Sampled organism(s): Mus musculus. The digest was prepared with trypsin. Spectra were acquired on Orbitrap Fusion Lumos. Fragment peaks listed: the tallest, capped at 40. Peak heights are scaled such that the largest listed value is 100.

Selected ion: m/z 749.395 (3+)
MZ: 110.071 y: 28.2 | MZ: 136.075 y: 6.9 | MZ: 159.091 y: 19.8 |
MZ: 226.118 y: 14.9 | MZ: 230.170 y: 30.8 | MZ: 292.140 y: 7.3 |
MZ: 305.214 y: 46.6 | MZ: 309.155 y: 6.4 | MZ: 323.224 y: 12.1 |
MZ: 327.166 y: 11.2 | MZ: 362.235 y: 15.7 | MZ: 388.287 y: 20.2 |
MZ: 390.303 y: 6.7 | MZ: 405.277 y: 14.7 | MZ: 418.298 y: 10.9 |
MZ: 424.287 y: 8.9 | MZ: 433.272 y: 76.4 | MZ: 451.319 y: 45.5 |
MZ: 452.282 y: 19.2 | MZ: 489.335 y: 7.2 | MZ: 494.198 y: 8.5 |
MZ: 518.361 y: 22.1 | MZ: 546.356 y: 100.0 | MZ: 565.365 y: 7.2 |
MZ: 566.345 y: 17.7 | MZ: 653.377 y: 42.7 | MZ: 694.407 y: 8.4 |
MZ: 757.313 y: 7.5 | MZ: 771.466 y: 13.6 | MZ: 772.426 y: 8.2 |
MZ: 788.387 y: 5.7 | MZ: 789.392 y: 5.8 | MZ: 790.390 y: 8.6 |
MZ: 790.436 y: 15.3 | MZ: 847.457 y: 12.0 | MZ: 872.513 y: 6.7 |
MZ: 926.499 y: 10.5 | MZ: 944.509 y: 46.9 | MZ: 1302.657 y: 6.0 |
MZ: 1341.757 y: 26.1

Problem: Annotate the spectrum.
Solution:
110.071,immonium H
159.091,immonium W
226.118,int(PQ)
292.140,int(PGH)
305.214,tag ion
309.155,int(PQT-H2O)
327.166,int(PQT)
362.235,b1
405.277,a2
433.272,b2
451.319,y1
494.198,int(PGHSD)
518.361,a3
546.356,b3
566.345,y2
653.377,y3
757.313,int(PQTWED)
771.466,b5
772.426,y4-H2O
790.436,y4
847.457,y5
872.513,b6
926.499,y6-H2O
944.509,y6
1302.657,b9

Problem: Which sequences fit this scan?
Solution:
1) (tmtpro)-GAIPQTWEDPGHSDK(tmtpro): 99%

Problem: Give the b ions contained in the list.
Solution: b1, b2, b3, b5, b6 and b9.

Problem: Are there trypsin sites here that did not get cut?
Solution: Zero missed sites.

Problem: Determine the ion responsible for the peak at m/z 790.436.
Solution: For m/z 790.436, the assignment is y4: the last 4 residues (HSDK), charge 1+.

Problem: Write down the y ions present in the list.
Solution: y1, y2, y3, y4, y5 and y6.